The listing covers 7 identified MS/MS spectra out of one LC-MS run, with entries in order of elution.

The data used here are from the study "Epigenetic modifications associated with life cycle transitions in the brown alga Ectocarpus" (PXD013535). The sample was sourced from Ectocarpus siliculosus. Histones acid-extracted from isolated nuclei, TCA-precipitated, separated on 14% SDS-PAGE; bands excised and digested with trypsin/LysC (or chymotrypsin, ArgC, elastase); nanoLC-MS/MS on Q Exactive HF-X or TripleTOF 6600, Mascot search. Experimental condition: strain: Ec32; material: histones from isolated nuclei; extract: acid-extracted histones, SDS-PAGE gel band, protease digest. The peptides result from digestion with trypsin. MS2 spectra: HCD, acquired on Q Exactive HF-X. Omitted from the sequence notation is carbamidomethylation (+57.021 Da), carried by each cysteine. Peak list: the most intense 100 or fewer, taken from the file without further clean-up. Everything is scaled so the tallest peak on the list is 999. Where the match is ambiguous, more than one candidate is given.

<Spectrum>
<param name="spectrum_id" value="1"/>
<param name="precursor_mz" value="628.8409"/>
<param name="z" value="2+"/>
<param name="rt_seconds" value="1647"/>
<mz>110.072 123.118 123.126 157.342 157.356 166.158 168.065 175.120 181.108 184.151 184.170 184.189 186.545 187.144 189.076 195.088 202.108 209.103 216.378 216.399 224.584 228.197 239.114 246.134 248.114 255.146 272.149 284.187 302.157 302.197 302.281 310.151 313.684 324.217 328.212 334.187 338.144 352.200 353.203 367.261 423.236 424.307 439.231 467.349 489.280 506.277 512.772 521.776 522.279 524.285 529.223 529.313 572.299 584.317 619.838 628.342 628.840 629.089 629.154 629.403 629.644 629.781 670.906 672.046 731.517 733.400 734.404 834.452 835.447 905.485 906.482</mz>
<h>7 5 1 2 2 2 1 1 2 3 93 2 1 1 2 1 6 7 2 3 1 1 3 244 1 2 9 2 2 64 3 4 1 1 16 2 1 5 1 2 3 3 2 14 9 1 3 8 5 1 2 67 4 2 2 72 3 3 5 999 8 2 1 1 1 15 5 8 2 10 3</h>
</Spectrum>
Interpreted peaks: 175.120 = y(1) | 733.400 = y(7) | 834.452 = y(8) | 905.485 = y(9) | 521.776 = y(10)(2+) | 572.299 = y(11)(2+) | 352.200 = b(3) | 423.236 = b(4) | 524.285 = b(5) | 512.772 = y(10)-H2O(2+) | 334.187 = b(3)-H2O | 187.144 = a(2) | 619.838 = precursor-H2O(2+) | 628.840 = precursor(2+) | 110.072 = H immonium | 353.203 = b(3)+i | 522.279 = y(10)(2+)+i | 734.404 = y(7)+i | 906.482 = y(9)+i
Potential peptides:
1. ITHATPAGVYAR	0.90
Modifications: none

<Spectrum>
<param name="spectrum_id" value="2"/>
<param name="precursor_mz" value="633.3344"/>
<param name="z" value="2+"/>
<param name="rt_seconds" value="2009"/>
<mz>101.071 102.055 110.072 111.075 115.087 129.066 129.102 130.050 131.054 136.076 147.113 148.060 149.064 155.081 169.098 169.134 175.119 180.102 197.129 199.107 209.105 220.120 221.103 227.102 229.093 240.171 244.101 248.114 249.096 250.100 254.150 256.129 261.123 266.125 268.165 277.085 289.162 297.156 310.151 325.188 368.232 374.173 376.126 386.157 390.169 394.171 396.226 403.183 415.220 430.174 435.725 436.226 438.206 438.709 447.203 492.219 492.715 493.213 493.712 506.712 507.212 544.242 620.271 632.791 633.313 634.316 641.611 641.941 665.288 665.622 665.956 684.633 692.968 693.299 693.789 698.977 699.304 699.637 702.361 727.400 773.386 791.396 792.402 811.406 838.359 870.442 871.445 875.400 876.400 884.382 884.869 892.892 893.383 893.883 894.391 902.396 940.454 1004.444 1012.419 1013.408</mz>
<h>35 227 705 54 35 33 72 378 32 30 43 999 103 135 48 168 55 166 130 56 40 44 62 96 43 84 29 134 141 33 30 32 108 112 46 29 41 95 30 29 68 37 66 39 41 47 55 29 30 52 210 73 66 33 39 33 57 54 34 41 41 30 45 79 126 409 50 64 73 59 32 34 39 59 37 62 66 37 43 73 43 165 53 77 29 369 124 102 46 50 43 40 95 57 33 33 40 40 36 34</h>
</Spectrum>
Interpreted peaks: 175.119 = y(1) | 773.386 = y(9) | 870.442 = y(10) | 435.725 = y(10)(2+) | 129.066 = b(2) | 297.156 = b(4) | 396.226 = b(5) | 101.071 = a(2) | 368.232 = a(5) | 102.055 = E immonium | 436.226 = y(10)(2+)+i | 871.445 = y(10)+i
Potential peptides:
1. AGAPVPAGAAAAGER	0.90
Modifications: none

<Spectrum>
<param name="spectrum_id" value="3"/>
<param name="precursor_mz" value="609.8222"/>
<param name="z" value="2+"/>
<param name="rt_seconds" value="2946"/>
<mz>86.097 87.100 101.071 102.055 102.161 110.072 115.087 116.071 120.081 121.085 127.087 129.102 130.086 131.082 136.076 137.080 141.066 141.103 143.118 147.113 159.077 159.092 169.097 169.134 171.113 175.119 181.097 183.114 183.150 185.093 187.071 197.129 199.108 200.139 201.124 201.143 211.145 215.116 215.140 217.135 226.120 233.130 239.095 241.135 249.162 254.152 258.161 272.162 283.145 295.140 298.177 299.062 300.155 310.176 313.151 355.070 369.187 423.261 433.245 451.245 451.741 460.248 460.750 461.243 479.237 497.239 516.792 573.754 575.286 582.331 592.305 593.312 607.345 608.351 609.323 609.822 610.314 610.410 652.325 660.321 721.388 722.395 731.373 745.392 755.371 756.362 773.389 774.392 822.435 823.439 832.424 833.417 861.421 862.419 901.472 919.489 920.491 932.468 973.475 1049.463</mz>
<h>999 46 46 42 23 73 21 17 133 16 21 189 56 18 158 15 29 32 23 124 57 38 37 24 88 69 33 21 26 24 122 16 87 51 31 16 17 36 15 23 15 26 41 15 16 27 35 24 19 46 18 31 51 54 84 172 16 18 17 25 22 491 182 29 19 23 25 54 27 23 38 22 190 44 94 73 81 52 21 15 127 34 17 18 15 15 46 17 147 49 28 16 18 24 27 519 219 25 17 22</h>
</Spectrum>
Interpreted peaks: 147.113 = y(1) | 310.176 = y(2) | 423.261 = y(3) | 607.345 = y(5) | 721.388 = y(6) | 822.435 = y(7) | 919.489 = y(8) | 460.248 = y(8)(2+) | 516.792 = y(9)(2+) | 187.071 = b(2) | 300.155 = b(3) | 129.102 = y(1)-H2O | 130.086 = y(1)-NH3 | 901.472 = y(8)-H2O | 451.245 = y(8)-H2O(2+) | 159.077 = a(2) | 272.162 = a(3) | 609.822 = precursor(2+) | 171.113 = internal PT-CO | 181.097 = internal PT-H2O | 183.114 = internal SL-H2O | 183.150 = internal IP-CO | 185.093 = internal PS | 199.108 = internal PT | 201.124 = internal SL | 211.145 = internal IP | 295.140 = internal PTN-H2O | 298.177 = internal PSL | 313.151 = internal PTN | 461.243 = internal PSLY | 497.239 = internal PTNPS | 86.097 = L/I immonium | 136.076 = Y immonium | 87.100 = L/I immonium+i | 137.080 = Y immonium+i | 460.750 = y(8)(2+)+i | 608.351 = y(5)+i | 722.395 = y(6)+i | 823.439 = y(7)+i | 920.491 = y(8)+i
Potential peptides:
1. ADIPTNPSLYK	0.99
Modifications: none

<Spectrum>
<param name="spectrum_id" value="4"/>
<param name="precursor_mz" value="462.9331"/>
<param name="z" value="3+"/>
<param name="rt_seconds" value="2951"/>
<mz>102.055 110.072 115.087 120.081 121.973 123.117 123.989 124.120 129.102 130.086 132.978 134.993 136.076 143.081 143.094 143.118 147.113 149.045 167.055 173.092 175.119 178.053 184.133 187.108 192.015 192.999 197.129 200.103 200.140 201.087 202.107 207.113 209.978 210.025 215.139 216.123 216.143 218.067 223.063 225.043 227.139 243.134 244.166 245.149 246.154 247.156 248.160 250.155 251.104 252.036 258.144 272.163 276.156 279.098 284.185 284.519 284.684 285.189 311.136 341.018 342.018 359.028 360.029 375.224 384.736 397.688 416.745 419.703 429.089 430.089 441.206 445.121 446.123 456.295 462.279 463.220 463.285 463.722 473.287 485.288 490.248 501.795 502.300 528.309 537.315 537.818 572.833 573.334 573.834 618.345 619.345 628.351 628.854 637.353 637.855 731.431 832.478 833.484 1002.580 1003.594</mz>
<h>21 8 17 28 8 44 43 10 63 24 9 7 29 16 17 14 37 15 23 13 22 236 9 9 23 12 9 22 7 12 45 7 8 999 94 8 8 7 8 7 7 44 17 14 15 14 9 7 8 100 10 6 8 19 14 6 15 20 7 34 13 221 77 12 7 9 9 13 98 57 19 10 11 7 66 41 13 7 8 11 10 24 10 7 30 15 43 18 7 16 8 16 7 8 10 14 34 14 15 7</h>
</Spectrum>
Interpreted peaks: 147.113 = y(1) | 276.156 = y(2) | 375.224 = y(3) | 490.248 = y(4) | 618.345 = y(5) | 731.431 = y(6) | 832.478 = y(7) | 416.745 = y(7)(2+) | 473.287 = y(8)(2+) | 1002.580 = y(9) | 501.795 = y(9)(2+) | 537.315 = y(10)(2+) | 572.833 = y(11)(2+) | 637.353 = y(12)(2+) | 243.134 = b(2) | 129.102 = y(1)-H2O | 130.086 = y(1)-NH3 | 258.144 = y(2)-H2O | 528.309 = y(10)-H2O(2+) | 628.351 = y(12)-H2O(2+) | 215.139 = a(2) | 102.055 = E immonium | 216.143 = a(2)+i | 502.300 = y(9)(2+)+i | 537.818 = y(10)(2+)+i | 573.334 = y(11)(2+)+i | 573.834 = y(11)(2+)+2i | 619.345 = y(5)+i | 628.854 = y(12)-H2O(2+)+i | 637.855 = y(12)(2+)+i | 833.484 = y(7)+i
Potential peptides:
1. LEAAGLTLKDVEK	0.90
Modifications: none

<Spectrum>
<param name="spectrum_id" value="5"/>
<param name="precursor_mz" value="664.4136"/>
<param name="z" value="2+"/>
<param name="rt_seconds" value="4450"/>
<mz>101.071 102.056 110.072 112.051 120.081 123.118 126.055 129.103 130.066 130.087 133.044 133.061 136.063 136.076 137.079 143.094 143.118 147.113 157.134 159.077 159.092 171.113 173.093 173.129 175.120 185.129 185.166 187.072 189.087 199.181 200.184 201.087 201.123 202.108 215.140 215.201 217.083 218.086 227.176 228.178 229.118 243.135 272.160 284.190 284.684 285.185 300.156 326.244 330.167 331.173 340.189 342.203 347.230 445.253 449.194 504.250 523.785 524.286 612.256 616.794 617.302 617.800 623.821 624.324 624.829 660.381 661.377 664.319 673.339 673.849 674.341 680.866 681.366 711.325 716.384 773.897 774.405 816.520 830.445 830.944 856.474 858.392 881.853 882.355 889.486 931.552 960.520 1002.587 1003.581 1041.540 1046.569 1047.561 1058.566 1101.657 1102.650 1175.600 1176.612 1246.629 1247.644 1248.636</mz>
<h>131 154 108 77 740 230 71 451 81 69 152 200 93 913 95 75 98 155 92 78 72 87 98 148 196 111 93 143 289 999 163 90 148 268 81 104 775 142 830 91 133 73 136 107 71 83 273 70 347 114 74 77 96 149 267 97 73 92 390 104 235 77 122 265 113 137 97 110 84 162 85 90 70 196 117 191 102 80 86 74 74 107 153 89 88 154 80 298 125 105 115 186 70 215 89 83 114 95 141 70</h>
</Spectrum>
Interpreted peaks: 147.113 = y(1) | 347.230 = y(3) | 816.520 = y(8) | 931.552 = y(9) | 1002.587 = y(10) | 1101.657 = y(11) | 227.176 = b(2) | 326.244 = b(3) | 129.103 = y(1)-H2O | 130.087 = y(1)-NH3 | 199.181 = a(2) | 200.184 = a(2)+i | 228.178 = b(2)+i
Potential peptides:
1. ILVADGSLVLTVK	0.99
Modifications: none
Probably co-isolated: SELIDAIAESADISKAAAGR/3 at m/z 663.35, with 175.120 = y(1) | 217.083 = b(2) | 330.167 = b(3) | 445.253 = y(5) | 660.381 = y(7) | 1046.569 = y(11) | 1175.600 = y(12)

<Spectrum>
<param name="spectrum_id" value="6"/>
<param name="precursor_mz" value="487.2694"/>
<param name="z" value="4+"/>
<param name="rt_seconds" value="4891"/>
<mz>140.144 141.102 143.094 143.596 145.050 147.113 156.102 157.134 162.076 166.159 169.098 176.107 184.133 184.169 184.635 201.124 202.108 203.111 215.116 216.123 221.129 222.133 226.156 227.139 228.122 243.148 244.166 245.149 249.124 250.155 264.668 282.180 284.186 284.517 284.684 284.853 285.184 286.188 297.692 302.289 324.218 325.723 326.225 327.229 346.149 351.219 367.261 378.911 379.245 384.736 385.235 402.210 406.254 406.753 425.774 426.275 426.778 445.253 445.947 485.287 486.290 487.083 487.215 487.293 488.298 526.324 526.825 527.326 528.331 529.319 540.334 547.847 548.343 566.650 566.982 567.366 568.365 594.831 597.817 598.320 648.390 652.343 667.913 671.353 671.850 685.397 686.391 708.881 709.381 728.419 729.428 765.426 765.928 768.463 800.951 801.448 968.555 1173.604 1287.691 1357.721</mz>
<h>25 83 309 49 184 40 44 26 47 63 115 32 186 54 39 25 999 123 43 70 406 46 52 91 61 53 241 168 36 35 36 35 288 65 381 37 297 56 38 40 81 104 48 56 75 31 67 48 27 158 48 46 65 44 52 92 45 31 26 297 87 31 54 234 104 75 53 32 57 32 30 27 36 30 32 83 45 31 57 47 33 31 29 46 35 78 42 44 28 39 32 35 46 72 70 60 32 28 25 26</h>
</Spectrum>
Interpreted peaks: 147.113 = y(1) | 244.166 = y(2) | 594.831 = y(9)(2+) | 652.343 = y(10)(2+) | 708.881 = y(11)(2+) | 765.426 = y(12)(2+) | 800.951 = y(13)(2+) | 566.650 = y(14)(3+) | 249.124 = b(2) | 226.156 = y(2)-H2O | 227.139 = y(2)-NH3 | 221.129 = a(2) | 222.133 = a(2)+i | 566.982 = y(14)(3+)+i | 709.381 = y(11)(2+)+i | 765.928 = y(12)(2+)+i | 801.448 = y(13)(2+)+i
Potential peptides:
1. TFPALLDLYRHDFLPK	0.90
Modifications: none

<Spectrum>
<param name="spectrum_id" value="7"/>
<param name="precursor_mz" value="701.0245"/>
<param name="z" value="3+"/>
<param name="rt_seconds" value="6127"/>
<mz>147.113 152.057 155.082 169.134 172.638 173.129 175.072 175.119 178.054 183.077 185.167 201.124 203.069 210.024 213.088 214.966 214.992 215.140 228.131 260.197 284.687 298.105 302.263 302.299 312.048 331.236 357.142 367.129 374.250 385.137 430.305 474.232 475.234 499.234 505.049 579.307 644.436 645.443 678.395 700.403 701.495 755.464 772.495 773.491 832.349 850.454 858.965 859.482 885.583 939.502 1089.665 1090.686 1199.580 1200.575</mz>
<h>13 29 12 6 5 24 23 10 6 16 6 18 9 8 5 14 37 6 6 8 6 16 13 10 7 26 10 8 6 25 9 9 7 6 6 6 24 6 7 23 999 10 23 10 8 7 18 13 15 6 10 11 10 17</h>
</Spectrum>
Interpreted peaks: 147.113 = y(1) | 260.197 = y(2) | 331.236 = y(3) | 430.305 = y(4) | 644.436 = y(6) | 772.495 = y(7) | 885.583 = y(8) | 1089.665 = y(10) | 858.965 = y(17)(2+) | 183.077 = b(2) | 298.105 = b(3) | 385.137 = b(4) | 755.464 = y(7)-NH3 | 850.454 = y(17)-NH3(2+) | 367.129 = b(4)-H2O | 155.082 = a(2) | 357.142 = a(4) | 645.443 = y(6)+i | 773.491 = y(7)+i
Potential peptides:
1. (pyro)-QADSPGSNNGTGFLQTLVALK	0.99
Modifications: cyclisation to pyroglutamate on the N-terminus